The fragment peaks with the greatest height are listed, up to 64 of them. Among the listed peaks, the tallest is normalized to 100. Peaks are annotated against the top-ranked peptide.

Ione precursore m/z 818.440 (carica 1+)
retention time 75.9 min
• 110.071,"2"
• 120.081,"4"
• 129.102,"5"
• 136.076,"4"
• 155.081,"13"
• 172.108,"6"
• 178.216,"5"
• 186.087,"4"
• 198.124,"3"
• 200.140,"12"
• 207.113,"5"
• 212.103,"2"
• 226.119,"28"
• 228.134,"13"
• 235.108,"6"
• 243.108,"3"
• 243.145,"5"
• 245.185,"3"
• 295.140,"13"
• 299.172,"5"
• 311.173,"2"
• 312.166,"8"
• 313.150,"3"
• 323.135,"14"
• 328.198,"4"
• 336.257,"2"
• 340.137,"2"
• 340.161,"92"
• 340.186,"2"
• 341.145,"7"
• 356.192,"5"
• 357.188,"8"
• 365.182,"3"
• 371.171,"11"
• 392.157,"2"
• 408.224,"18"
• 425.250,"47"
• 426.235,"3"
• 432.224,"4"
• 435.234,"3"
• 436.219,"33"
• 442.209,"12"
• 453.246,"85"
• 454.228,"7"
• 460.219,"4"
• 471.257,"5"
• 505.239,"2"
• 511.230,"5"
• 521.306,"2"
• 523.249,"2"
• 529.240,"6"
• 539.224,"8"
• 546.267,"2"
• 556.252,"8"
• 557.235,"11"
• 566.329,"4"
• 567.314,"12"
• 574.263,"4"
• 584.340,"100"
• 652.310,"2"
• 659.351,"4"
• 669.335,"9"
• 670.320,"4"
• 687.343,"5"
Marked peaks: immonium F at 120.081 | a2 at 207.113 | int PGA at 226.119 | b2 at 235.108 | int GAN at 243.108 | y2 at 245.185 | int ANI at 299.172 | int PGAN at 340.161 | int GANI at 356.192 | b4-H2O at 371.171 | a5 at 432.224 | b5-H2O at 442.209 | int PGANI at 453.246 | b5 at 460.219 | a6 at 546.267 | b6-H2O at 556.252 | b6-NH3 at 557.235 | y6-NH3 at 567.314 | b6 at 574.263 | y6 at 584.340 | a7 at 659.351 | b7-H2O at 669.335 | b7-NH3 at 670.320 | b7 at 687.343
Peptide call: SFPGANII (confidence 99%)
Mods: none
Chemical formula: C38H59N9O11
Theoretical neutral mass: 817.4334 Da
Bonds covered: 4 of 7
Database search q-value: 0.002
Neutral mass: 817.433 Da
Order not fixed by the main ion series: S1-F2, P3-A5

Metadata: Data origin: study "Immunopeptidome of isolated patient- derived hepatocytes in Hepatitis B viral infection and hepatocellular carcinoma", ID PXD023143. The sample material stems from Homo sapiens. Recorded for this sample: extract: HLA-I bound peptides (immunoprecipitation). No protease step here; the peptides were measured undigested. Mass spectrometer Orbitrap Fusion Lumos, fragmentation HCD.